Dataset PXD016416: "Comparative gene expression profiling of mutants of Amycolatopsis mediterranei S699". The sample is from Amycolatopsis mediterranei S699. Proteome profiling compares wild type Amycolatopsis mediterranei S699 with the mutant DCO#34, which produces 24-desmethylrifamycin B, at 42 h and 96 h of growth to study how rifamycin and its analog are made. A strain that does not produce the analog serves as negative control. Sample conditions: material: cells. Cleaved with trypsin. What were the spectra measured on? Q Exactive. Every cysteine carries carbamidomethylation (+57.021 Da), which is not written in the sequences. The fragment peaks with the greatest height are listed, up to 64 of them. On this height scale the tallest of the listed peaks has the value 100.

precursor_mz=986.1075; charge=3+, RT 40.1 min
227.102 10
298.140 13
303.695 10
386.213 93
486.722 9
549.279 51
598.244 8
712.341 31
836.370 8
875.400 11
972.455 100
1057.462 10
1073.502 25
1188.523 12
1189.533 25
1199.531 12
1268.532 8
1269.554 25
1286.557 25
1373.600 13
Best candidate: EVDVEGQHYAASPEAGQDTPYYYPGGR [high]
Bonds covered: 11 of 26; Protein: DUF1542 domain-containing protein (RAM_34930, A0A9R0UBW7); Location: 134-160; Measured neutral mass: 2955.301 Da
Interpreted peaks: 386.213 [y4], 549.279 [y5 +Y], 712.341 [y6 +Y], 875.400 [y7 +Y], 972.455 [y8 +P], 1073.502 [y9 +T], 1188.523 [y10 +D], 1373.600 [y12 +GQ], 1057.462 [b9], 1199.531 [b11 +AA], 1286.557 [b12 +S], 1268.532 [b12-H2O], 1269.554 [b12-NH3], 227.102 [internal PE], 298.140 [internal PEA], 598.244 [internal PEAGQD]